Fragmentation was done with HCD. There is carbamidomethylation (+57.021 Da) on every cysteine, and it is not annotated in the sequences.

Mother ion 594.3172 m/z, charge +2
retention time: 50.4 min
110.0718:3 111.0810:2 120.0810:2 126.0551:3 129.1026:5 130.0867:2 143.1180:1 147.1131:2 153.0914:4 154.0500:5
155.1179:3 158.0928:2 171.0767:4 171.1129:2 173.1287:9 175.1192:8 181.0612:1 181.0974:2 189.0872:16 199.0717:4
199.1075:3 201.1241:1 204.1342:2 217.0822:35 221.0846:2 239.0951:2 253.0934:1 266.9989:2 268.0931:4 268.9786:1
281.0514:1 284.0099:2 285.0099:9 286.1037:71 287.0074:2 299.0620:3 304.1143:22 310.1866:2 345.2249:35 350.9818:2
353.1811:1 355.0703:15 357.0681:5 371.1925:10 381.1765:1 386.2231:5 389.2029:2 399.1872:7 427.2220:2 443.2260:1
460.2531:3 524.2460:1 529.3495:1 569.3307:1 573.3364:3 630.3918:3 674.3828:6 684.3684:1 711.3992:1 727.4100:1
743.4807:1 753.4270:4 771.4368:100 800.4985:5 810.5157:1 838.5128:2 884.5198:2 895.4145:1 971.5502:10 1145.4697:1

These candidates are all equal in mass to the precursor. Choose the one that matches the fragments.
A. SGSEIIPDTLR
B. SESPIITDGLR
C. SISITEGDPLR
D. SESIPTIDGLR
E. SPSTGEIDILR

D, that is, SESIPTIDGLR.

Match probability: 99%
Ions assigned:
mz,ion
771.4368,y7
286.1037,b3-H2O
217.0822,b2
345.2249,y3
304.1143,b3
189.0872,a2
971.5502,y9
173.1287,SI-CO internal
175.1192,y1
399.1872,b4-H2O
674.3828,y6
386.2231,y7(2+)
199.0717,b2-H2O
753.4270,y7-H2O
460.2531,y4
573.3364,y5
199.1075,PT internal
171.1129,GL internal
427.2220,ESIP internal
181.0974,PT-H2O internal
158.0928,y1-NH3
884.5198,y8
201.1241,SI internal
443.2260,y4-NH3
143.1180,GL-CO internal